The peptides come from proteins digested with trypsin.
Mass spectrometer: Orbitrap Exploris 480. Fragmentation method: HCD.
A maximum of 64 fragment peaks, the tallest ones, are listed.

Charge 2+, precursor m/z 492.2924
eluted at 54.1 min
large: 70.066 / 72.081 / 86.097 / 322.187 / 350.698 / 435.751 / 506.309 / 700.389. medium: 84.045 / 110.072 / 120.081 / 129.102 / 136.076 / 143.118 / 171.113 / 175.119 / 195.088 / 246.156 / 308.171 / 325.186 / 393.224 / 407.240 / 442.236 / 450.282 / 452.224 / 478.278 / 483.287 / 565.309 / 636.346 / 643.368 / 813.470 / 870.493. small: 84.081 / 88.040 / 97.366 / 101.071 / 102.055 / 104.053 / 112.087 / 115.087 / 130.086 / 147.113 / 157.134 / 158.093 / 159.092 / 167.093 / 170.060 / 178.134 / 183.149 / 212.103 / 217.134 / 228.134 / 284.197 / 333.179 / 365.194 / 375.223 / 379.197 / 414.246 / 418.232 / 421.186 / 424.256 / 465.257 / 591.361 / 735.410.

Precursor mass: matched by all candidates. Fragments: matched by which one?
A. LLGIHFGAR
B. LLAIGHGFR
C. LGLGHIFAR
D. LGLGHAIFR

Result: C, LGLGHIFAR.

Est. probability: 0.99
Peak assignments:
* 86.097 = immonium L/I
* 435.751 = y8^2
* 350.698 = y6^2
* 700.389 = y6
* 322.187 = y5^2
* 506.309 = y4
* 175.119 = y1
* 393.224 = y3
* 407.240 = y7^2
* 643.368 = y5
* 171.113 = b2
* 870.493 = y8
* 110.072 = immonium H
* 143.118 = a2
* 478.278 = b5
* 195.088 = GH internal
* 450.282 = a5
* 483.287 = prec-H2O^2
* 308.171 = LGH internal
* 120.081 = immonium F
* 813.470 = y7
* 246.156 = y2
* 228.134 = GLG internal
* 591.361 = b6
* 365.194 = GLGH internal
* 112.087 = immonium R-NH3
* 158.093 = y1-NH3
* 167.093 = GH-CO internal
* 284.197 = b3